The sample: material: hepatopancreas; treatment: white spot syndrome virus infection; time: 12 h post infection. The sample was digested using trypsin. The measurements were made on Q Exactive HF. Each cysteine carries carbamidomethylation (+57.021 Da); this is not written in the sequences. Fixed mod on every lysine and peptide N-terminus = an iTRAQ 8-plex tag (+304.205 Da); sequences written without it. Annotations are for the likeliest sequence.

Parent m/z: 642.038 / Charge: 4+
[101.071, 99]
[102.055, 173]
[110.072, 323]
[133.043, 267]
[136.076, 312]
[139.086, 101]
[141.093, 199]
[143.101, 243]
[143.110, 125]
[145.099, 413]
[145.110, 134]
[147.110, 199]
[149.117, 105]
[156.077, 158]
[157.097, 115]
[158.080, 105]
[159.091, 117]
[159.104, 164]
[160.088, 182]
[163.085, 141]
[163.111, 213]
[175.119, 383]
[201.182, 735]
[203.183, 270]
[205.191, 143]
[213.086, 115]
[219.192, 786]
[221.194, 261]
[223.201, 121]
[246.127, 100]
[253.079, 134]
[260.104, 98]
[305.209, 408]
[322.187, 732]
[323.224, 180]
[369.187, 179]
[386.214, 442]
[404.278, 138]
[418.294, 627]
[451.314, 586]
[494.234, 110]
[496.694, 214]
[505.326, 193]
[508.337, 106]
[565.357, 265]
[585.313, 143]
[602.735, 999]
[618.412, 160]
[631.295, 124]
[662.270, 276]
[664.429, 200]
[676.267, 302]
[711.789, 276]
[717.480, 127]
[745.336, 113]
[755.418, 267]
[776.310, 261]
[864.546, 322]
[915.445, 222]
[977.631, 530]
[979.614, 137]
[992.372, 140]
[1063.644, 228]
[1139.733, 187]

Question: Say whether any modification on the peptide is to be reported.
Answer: None.

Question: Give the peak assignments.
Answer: 602.735 [b7++]; 386.214 [y4+]; 175.119 [y1+]; 110.072 [Imm-H]; 676.267 [b8++]; 711.789 [b9++]; 755.418 [y8+]; 133.043 [Imm-C(cam)]; 776.310 [b10++]; 915.445 [y9+]; 496.694 [b5++]; 369.187 [y4-NH3+]; 102.055 [Imm-E]; 585.313 [y6+]; 992.372 [b5+]; 101.071 [Imm-Q]

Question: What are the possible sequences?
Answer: HDDCCPDFAEVCLGAQPGGR
Certainty: 99%